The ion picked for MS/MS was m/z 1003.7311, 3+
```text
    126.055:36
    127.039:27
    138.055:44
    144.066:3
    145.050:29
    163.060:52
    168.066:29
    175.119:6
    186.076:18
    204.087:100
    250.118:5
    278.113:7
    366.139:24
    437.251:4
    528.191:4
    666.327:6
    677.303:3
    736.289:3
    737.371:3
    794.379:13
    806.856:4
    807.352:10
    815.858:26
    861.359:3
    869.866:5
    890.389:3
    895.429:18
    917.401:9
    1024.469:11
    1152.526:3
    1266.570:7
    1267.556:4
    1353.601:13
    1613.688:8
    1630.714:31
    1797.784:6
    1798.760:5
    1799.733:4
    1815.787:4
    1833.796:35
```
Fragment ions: 175.119 = y1 +R; 437.251 = y3 +YV; 666.327 = y5 +ND; 794.379 = y7 +GA; 895.429 = y8 +T; 1024.469 = y9 +E; 1152.526 = y10 +Q; 1266.570 = y11 +N; 1353.601 = y12 +S; 677.303 = y12(2+); 278.113 = b2 +NY; 736.289 = b6; 250.118 = a2; 138.055 = oxonium HexNAc fragment; 144.066 = oxonium HexNAc fragment; 168.066 = oxonium HexNAc-2H2O; 186.076 = oxonium HexNAc-H2O; 204.087 = oxonium HexNAc; 366.139 = oxonium HexHexNAc; 528.191 = oxonium Hex2HexNAc; 815.858 = Y0(2+); 917.401 = Y1(2+); 1630.714 = Y0; 1833.796 = Y1
Likeliest peptide: N[Glycan:HexNAc2Hex6]YSNQETGANDYVR [0.90]
Chemical formula: C119H185N23O67; Calculated mass: 3008.1776 Da; Error: -2.0 ppm; Matched intensity: 67%; Cleavages seen: 9 of 13; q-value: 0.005; Protein: Acid phosphatase (AO090011000300, Q2U0U6); Position in protein: 152-165; Taxon: Aspergillus oryzae; Residues whose order the peaks leave open: N1-Y2, G8-A9, N10-D11, Y12-V13

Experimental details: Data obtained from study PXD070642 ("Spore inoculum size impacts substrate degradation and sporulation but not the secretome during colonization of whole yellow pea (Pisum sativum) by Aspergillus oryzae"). The study's record names Lathyrus oleraceus and Aspergillus oryzae RIB40. Sample conditions: material: aqueous extract of colonized pea; time: 7 days; medium: whole yellow pea (solid-state fermentation). Proteins were digested with trypsin. Acquisition was done on Orbitrap Exploris 480.